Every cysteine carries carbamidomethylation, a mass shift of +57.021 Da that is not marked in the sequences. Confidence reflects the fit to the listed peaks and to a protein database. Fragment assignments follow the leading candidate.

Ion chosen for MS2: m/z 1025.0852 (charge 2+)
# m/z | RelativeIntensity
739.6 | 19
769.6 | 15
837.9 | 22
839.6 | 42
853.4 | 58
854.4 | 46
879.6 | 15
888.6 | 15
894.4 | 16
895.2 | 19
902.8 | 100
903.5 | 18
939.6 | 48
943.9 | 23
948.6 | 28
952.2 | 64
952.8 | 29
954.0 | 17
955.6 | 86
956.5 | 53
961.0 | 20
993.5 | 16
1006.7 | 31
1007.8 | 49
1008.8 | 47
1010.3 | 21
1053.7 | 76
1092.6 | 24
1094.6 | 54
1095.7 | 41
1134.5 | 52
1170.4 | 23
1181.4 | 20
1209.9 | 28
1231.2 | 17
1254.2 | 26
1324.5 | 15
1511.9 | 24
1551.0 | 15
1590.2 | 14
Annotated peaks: 739.6 = y7, 1094.6 = y11, 1209.9 = y12 +D, 1590.2 = y16, 769.6 = b7, 955.6 = b9 +AD, 902.8 = b18^2, 952.2 = b19^2 +V, 1551.0 = b16-17, 956.5 = b9+i, 1095.7 = y11+i
Sequence: RFGVPVIADGGIQTVGHVVK (prob. 90%)
Mods: none
Calculated monoisotopic mass: 2048.1531 Da
Mass error: +1.3 ppm
Protein match: Inosine-5'-monophosphate dehydrogenase 1 (Impdh1, D3ZLZ7)
Residues: 356-375
Neutral mass: 2048.156 Da
Order taken from the database: R1-V4, P5-I7, G10-Q13, T14-V18

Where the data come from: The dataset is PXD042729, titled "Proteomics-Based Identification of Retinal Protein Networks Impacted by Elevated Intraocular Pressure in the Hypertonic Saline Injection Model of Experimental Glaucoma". Origin (species): Rattus norvegicus. The sample: strain: Brown Norway; material: retina. Proteolytic enzyme: trypsin. These spectra were measured on LTQ Orbitrap Velos. Fragment masses are of low resolution, good to about 0.5 m/z.